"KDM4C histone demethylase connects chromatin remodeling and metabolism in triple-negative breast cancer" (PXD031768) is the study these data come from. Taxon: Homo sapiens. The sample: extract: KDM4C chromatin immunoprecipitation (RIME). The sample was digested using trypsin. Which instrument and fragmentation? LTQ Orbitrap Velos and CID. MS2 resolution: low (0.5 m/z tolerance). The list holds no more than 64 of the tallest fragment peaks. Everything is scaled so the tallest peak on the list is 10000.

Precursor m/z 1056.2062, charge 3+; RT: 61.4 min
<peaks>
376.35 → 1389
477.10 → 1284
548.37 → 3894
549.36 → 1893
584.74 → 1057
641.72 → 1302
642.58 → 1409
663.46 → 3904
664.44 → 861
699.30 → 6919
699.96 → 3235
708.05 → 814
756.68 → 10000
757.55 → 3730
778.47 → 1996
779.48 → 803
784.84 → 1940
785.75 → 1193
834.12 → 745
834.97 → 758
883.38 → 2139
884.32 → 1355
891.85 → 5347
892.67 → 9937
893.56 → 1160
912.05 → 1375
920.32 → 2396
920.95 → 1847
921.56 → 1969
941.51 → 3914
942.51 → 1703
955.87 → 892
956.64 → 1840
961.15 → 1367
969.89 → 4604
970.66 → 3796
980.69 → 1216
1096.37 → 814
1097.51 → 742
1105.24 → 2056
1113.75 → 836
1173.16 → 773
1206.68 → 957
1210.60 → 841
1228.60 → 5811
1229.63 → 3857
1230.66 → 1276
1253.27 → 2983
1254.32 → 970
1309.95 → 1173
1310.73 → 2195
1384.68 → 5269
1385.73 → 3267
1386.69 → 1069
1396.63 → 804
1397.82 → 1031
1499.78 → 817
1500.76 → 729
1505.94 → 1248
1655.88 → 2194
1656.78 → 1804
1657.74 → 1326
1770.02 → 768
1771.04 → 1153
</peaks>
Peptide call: (tmt)-AFK(tmt)Q(deam)YANDNGVDGVWTYDDATK(tmt)
P(correct): 60%
Competing matches: (tmt)-AFK(tmt)QYAN(deam)DNGVDGVWTYDDATK(tmt) - 15%; (tmt)-AFK(tmt)QYANDN(deam)GVDGVWTYDDATK(tmt) - 10%
Positional isomers that this scan does not fully resolve.
Protein match: Immunoglobulin G-binding protein G (spg, P06654)
Position in protein: 325-346
Species: Streptococcus sp.
Observed mass: 3165.597 Da
Assigned peaks (best match):
<peaks>
376.35 → 1389 y1+
477.10 → 1284 unknown
548.37 → 3894 y3+
549.36 → 1893 unknown
584.74 → 1057 unknown
641.72 → 1302 unknown
642.58 → 1409 unknown
663.46 → 3904 y4+
664.44 → 861 y4+ 13C
699.30 → 6919 b8++
699.96 → 3235 unknown
708.05 → 814 unknown
756.68 → 10000 b9++
757.55 → 3730 unknown
778.47 → 1996 y5+
779.48 → 803 y5+ 13C
784.84 → 1940 unknown
785.75 → 1193 unknown
834.12 → 745 unknown
834.97 → 758 unknown
883.38 → 2139 unknown
884.32 → 1355 unknown
891.85 → 5347 b12++
892.67 → 9937 unknown
893.56 → 1160 unknown
912.05 → 1375 unknown
920.32 → 2396 b13++
920.95 → 1847 unknown
921.56 → 1969 unknown
941.51 → 3914 y6+
942.51 → 1703 y6+ 13C
955.87 → 892 unknown
956.64 → 1840 unknown
961.15 → 1367 b14-H2O++
969.89 → 4604 b14++
970.66 → 3796 unknown
980.69 → 1216 unknown
1096.37 → 814 unknown
1097.51 → 742 unknown
1105.24 → 2056 unknown
1113.75 → 836 b16++
1173.16 → 773 unknown
1206.68 → 957 unknown
1210.60 → 841 y8-H2O+
1228.60 → 5811 y8+
1229.63 → 3857 y8+ 13C
1230.66 → 1276 unknown
1253.27 → 2983 unknown
1254.32 → 970 unknown
1309.95 → 1173 unknown
1310.73 → 2195 unknown
1384.68 → 5269 y10+
1385.73 → 3267 y10+ 13C
1386.69 → 1069 unknown
1396.63 → 804 b21++
1397.82 → 1031 b8+
1499.78 → 817 y11+
1500.76 → 729 y11+ 13C
1505.94 → 1248 unknown
1655.88 → 2194 y13+
1656.78 → 1804 y13+ 13C
1657.74 → 1326 unknown
1770.02 → 768 y14+
1771.04 → 1153 unknown
</peaks>